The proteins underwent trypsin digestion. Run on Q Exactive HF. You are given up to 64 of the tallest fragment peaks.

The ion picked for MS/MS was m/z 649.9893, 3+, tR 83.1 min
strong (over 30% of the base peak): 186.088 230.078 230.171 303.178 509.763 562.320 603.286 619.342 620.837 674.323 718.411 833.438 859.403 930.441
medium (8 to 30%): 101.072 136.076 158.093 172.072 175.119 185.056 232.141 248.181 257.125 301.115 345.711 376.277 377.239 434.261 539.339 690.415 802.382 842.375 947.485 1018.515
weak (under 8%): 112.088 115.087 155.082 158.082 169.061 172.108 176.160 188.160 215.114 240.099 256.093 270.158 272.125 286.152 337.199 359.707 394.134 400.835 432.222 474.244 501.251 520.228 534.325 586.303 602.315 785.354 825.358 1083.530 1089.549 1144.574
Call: (tmt)-FGQGVDNAAGQAGNEAGR [secure, 99%]
PTMs: a TMT 6/10/11-plex tag on the N-terminus | Monoisotopic mass: 1946.9398 Da | Mass error: +3.2 ppm | Matched intensity: 76% | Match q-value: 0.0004 | Neutral mass: 1946.946 Da | Order not fixed by the main ion series: G13-N14
Peak labels:
* 101.072 = imm. Q
* 112.088 = imm. R-NH3
* 158.093 = y1-NH3
* 172.072 = internal GN
* 175.119 = y1
* 186.088 = internal GQ
* 215.114 = y2-NH3
* 230.078 = internal DN
* 230.171 = tag ion
* 232.141 = y2
* 257.125 = internal NAA
* 272.125 = internal GVD
* 286.152 = y3-NH3
* 301.115 = internal DNA
* 303.178 = y3
* 377.239 = b1
* 432.222 = y4
* 434.261 = b2
* 534.325 = a3
* 562.320 = b3
* 602.315 = b4-NH3
* 603.286 = y6
* 619.342 = b4
* 674.323 = y7
* 690.415 = a5
* 718.411 = b5
* 785.354 = y8-NH3
* 802.382 = y8
* 833.438 = b6
* 842.375 = y9-NH3
* 859.403 = y9
* 930.441 = y10
* 947.485 = b7
* 1018.515 = b8
* 1089.549 = b9